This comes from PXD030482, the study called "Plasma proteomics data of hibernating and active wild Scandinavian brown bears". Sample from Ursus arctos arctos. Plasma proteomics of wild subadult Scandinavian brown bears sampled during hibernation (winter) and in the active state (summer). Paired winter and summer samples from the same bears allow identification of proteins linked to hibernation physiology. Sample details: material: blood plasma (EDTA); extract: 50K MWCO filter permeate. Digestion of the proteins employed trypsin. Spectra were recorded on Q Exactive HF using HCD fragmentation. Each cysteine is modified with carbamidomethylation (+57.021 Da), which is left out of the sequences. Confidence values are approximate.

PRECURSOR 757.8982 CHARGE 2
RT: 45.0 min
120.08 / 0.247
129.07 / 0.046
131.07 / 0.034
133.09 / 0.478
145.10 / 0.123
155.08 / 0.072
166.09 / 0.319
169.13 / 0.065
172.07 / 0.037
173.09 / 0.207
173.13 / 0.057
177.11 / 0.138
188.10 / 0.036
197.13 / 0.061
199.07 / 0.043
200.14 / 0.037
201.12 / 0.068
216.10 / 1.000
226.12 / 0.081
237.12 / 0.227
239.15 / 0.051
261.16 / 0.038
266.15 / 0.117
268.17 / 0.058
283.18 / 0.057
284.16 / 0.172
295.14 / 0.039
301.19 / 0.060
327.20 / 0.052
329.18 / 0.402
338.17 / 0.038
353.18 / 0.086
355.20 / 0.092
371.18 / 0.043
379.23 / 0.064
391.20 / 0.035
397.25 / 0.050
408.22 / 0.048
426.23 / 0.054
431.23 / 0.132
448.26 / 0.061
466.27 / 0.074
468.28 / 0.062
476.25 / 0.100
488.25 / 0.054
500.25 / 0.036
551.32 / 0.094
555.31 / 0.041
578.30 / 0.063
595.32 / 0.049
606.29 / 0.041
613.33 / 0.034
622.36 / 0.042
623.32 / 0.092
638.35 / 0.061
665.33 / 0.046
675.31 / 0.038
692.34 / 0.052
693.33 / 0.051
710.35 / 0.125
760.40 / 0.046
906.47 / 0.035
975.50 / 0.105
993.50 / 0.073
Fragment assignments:
y1 166.09
y2 237.12
y3 338.17
b2 216.10
b3 329.18
b4 476.25
b5 623.32
b6 710.35
b8 906.47
b9 993.50
y4-H2O 391.20
b2-NH3 199.07
b5-NH3 606.29
b6-H2O 692.34
b6-NH3 693.33
b9-H2O 975.50
a2 188.10
a3 301.19
a4 448.26
a5 595.32
internal AT-CO 145.10
internal AT-H2O 155.08
internal PV-CO 169.13
internal AT 173.09
internal SI-CO 173.13
internal PV 197.13
internal SI 201.12
internal IF 261.16
internal SPV-H2O 266.15
internal SPV 284.16
internal FF 295.14
internal PVSI 397.25
internal IFF 408.22
internal FSPV 431.23
internal PVSIA 468.28
immonium F 120.08
Match: TNIFFSPVSIATAF
Probability correct: 99%
Modified residues: none
Elemental formula: C73H107N15O20
Theoretical neutral mass: 1513.7817 Da
Explained intensity: 69%
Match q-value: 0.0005
Precursor neutral mass: 1513.782 Da